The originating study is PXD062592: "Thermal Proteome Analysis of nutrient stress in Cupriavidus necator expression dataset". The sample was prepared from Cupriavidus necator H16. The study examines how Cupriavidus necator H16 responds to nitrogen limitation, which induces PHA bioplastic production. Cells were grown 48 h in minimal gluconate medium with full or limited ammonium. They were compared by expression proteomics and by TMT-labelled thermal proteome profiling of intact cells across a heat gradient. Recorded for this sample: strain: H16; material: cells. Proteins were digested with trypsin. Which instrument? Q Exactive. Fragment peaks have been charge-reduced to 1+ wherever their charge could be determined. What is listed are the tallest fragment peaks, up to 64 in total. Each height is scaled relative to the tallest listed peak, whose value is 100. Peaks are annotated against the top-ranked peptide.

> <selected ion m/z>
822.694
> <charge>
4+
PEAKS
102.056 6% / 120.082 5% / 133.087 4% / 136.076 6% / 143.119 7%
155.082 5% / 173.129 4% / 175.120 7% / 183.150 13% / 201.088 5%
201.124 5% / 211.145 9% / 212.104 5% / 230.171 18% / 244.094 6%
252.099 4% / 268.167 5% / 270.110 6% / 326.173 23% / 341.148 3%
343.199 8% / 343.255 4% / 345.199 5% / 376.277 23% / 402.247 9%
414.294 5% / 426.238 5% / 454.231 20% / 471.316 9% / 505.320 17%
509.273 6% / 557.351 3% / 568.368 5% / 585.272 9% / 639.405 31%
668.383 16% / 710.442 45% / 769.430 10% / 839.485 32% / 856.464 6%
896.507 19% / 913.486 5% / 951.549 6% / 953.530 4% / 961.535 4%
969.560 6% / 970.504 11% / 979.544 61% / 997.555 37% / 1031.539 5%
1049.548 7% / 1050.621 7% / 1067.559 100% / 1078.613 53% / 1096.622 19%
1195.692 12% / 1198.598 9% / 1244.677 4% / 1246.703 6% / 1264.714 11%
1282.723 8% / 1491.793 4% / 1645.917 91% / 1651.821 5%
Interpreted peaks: 102.06 imm. E; 136.08 imm. Y; 155.08 internal GP; 173.13 internal TV-CO; 183.15 internal LP-CO; 201.09 internal AE; 201.12 internal TV; 211.15 internal LP; 212.10 internal PGG; 230.17 whole tag; 244.09 internal DQ; 268.17 internal GLP; 326.17 internal PLD; 343.26 b1; 376.28 y1; 414.29 b2; 454.23 internal PLDQ; 471.32 b3; 505.32 y2; 568.37 b4; 585.27 internal PLDQM; 639.41 b5; 668.38 y3; 710.44 b6; 769.43 y4; 839.49 b7; 856.46 y5; 896.51 b8; 913.49 y6; 969.56 a9; 970.50 y7; 979.54 b9-H2O; 997.56 b9; 1049.55 y8-H2O; 1067.56 y8; 1078.61 b10-H2O; 1096.62 b10; 1195.69 b11; 1198.60 y9; 1264.71 b12-H2O; 1282.72 b12; 1651.82 y13
Peptide call: (+229.16)-LAGPAAEGTVVSLAGLPLDQMPGGSTYEK(+229.16)
Reliability: very strong
Elemental formula: C140[13C]8H241N33[15N]2O46S
Theoretical neutral mass: 3286.7525 Da
Backbone bonds with an ion: 22 of 28
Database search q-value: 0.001
Protein: ABC-type transporter, periplasmic component: HAAT family (H16_A3630, Q0K5N4)
Protein positions: 267-295
Taxon: Cupriavidus necator
Observed mass: 3286.747 Da